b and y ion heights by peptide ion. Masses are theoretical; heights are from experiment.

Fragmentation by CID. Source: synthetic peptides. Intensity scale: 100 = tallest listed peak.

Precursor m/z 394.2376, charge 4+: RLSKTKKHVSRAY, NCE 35
BEGIN PEAKS
  [357.7347,100%] b(6)^2
  [496.2514,90%] y(4)
  [366.6930,86%] y(6)^2
  [360.2330,81%] b(9)^3
  [363.8770,74%] y(9)^3
  [485.3195,64%] b(4)
  [545.3118,56%] y(9)^2
  [494.7880,53%] y(8)^2
  [421.7822,40%] b(7)^2
  [298.1635,38%] y(5)^2
  [595.3198,38%] y(5)
  [464.9564,25%] b(12)^3
  [327.2102,19%] b(8)^3
  [490.3116,18%] b(8)^2
  [357.2245,17%] b(3)
  [430.7405,11%] y(7)^2
  [473.2806,11%] y(12)^3
  [732.3787,11%] y(6)
  [441.2773,10%] b(11)^3
  [135.5999,8%] b(2)^2
  [270.1924,8%] b(2)
  [287.4961,7%] y(7)^3
  [435.5860,7%] y(11)^3
  [714.4621,7%] b(6)
  [182.0812,6%] y(1)
  [238.8255,6%] b(6)^3
  [389.2437,6%] b(10)^3
  [409.2194,6%] y(3)
  [281.5239,4%] b(7)^3
  [293.6872,4%] b(5)^2
  [330.1944,4%] y(8)^3
  [652.8753,4%] y(11)^2
  [243.1634,3%] b(4)^2
  [253.1183,3%] y(2)
  [860.4737,3%] y(7)
  [406.5753,1%] y(10)^3
  [609.3593,1%] y(10)^2
END PEAKS

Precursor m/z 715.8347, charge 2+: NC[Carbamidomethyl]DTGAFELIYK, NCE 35
BEGIN PEAKS
  [1156.5885,100%] y(10)
  [940.5139,66%] y(8)
  [812.4553,42%] y(6)
  [1041.5615,42%] y(9)
  [658.8132,36%] y(11)^2
  [619.2141,33%] b(6)
  [310.1761,31%] y(2)
  [665.3868,31%] y(5)
  [275.0808,28%] b(2)
  [491.1555,23%] b(4)
  [1121.4932,23%] b(10)
  [536.3442,22%] y(4)
  [423.2602,20%] y(3)
  [883.4924,20%] y(7)
  [895.3251,17%] b(8)
  [390.1078,16%] b(3)
  [1008.4091,9%] b(9)
  [548.1769,8%] b(5)
  [766.2825,8%] b(7)
  [1284.5565,8%] b(11)
  [470.7606,6%] y(8)^2
  [521.2844,6%] y(9)^2
  [578.7979,3%] y(10)^2
  [442.2498,2%] y(7)^2
END PEAKS

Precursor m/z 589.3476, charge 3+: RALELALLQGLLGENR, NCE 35
BEGIN PEAKS
  [646.4084,100%] b(12)^2
  [475.2259,66%] y(4)
  [533.3244,25%] b(10)^2
  [674.9192,22%] b(13)^2
  [440.7844,18%] b(8)^2
  [758.4155,15%] y(7)
  [739.4405,13%] b(14)^2
  [418.2045,12%] y(3)
  [767.4774,11%] b(7)
  [504.8137,10%] b(9)^2
  [289.1619,7%] y(2)
  [886.4741,6%] y(8)
  [384.2423,5%] b(7)^2
  [583.3562,5%] b(5)
  [796.4620,5%] b(15)^2
  [701.3940,4%] y(6)
  [1065.6415,4%] b(10)
  [443.7407,3%] y(8)^2
  [500.2827,3%] y(9)^2
  [654.3933,3%] b(6)
  [880.5615,3%] b(8)
  [1008.6201,2%] b(9)
  [1178.7256,2%] b(11)
  [470.2722,1%] b(4)
  [769.9487,1%] y(14)^2
END PEAKS

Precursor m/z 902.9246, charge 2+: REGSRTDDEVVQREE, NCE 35
BEGIN PEAKS
  [829.3981,100%] b(14)^2
  [1003.4691,92%] y(8)
  [802.3802,82%] b(7)
  [888.4421,38%] y(7)
  [764.8768,25%] b(13)^2
  [917.4072,22%] b(8)
  [759.3995,20%] y(6)
  [760.3528,13%] y(13)^2
  [586.3056,5%] b(5)
  [688.3260,5%] y(11)^2
  [824.8741,5%] y(14)^2
  [660.3311,4%] y(5)
  [686.8262,4%] b(12)^2
  [731.8420,4%] y(12)^2
  [286.1510,3%] b(2)
  [430.2045,3%] b(4)
  [1519.6984,3%] y(13)
  [1219.5437,1%] y(10)
  [1372.6451,1%] b(12)
END PEAKS

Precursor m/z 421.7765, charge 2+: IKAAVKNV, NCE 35
BEGIN PEAKS
  [601.3668,100%] y(6)
  [611.4239,84%] b(6)
  [483.3289,55%] b(5)
  [363.2371,52%] b(7)^2
  [232.1292,46%] y(2)
  [360.2242,46%] y(3)
  [365.2345,30%] y(7)^2
  [725.4669,30%] b(7)
  [242.1863,28%] b(2)
  [530.3297,28%] y(5)
  [313.2234,19%] b(3)
  [459.2926,13%] y(4)
  [729.4617,13%] y(7)
  [384.2605,12%] b(4)
  [306.2156,2%] b(6)^2
END PEAKS

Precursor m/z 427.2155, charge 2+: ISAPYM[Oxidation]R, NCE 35
BEGIN PEAKS
  [582.2704,100%] y(4)
  [653.3076,81%] y(5)
  [327.1574,74%] y(5)^2
  [201.1234,33%] b(2)
  [740.3396,27%] y(6)
  [291.6389,17%] y(4)^2
  [272.1605,9%] b(3)
  [370.6734,9%] y(6)^2
  [175.1190,8%] y(1)
  [485.2177,4%] y(3)
  [322.1544,2%] y(2)
  [679.3120,2%] b(6)
  [369.2133,1%] b(4)
  [532.2766,1%] b(5)
END PEAKS